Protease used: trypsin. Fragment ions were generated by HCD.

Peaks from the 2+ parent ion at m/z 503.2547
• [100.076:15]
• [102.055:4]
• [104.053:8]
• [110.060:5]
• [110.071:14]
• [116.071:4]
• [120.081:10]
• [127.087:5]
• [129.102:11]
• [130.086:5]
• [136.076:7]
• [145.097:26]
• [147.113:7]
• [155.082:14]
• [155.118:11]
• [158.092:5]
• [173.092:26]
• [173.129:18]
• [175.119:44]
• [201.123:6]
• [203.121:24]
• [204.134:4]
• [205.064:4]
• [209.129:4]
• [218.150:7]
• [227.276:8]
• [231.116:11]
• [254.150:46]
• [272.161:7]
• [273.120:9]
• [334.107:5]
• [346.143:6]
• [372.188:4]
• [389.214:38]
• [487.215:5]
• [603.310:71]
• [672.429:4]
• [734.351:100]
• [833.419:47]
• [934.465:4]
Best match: ATVMVDVDR
Confidence: 99%
Elemental formula: C41H72N12O15S
Theoretical neutral mass: 1004.4961 Da
Matched intensity: 80%
Bond coverage: 6 of 8
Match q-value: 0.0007
Order not shown by the fragments: V5-D6, V7-D8
Ions assigned:
- 734.35: y6
- 603.31: y5
- 833.42: y7
- 254.15: b3-18
- 175.12: y1
- 389.21: y3
- 145.10: a2
- 173.09: b2
- 203.12: internal VM-28
- 173.13: internal TV-28
- 155.08: b2-18
- 231.12: internal VM
- 273.12: y2-17
- 104.05: M immonium
- 272.16: b3
- 201.12: internal TV
- 346.14: internal MVD
- 487.22: y4-17
- 158.09: y1-17
- 372.19: y3-17
- 934.47: y8